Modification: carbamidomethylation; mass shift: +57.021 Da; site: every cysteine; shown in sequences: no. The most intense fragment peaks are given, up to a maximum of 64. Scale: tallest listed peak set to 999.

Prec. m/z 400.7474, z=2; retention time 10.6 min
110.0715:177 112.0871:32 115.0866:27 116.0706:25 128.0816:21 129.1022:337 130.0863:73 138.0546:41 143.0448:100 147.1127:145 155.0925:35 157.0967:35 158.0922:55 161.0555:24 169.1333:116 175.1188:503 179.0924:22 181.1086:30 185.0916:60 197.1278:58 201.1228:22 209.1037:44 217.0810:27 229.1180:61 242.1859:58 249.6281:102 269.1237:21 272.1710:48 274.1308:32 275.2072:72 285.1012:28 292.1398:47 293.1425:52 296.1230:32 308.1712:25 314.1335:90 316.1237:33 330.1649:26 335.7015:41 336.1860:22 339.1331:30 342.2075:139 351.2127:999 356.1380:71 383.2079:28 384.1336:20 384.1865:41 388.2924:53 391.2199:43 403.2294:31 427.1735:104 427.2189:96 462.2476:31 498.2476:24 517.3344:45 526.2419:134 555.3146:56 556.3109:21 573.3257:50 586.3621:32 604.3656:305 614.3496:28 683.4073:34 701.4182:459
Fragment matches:
* 351.2127 = y6²⁺
* 701.4182 = y6
* 129.1022 = y1-H2O
* 604.3656 = y5
* 147.1127 = y1
* 342.2075 = y6-H2O²⁺
* 169.1333 = a2
* 427.2189 = int PSEL
* 314.1335 = int PSE
* 130.0863 = y1-NH3
* 275.2072 = y2
* 185.0916 = int PS
* 197.1278 = b2
* 242.1859 = int LK
* 555.3146 = int PSELK
* 388.2924 = y3
* 517.3344 = y4
* 157.0967 = int PS-CO
* 683.4073 = y6-H2O
* 296.1230 = int PSE-H2O
* 217.0810 = int SE
* 330.1649 = int SEL
Proposed peptide: VPSELKK - firm
Modified residues: none
Chemical formula: C36H65N9O11
Calculated mass: 799.4804 Da
Precursor mass error: -0.1 ppm
Bonds covered: 6 of 6
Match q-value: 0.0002
Order taken from the database: none

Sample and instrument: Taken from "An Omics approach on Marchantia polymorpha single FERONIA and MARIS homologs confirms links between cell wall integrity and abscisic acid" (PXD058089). The sample was sourced from Marchantia polymorpha. Protein cleavage by trypsin. Spectra were recorded on Q Exactive Plus using HCD fragmentation.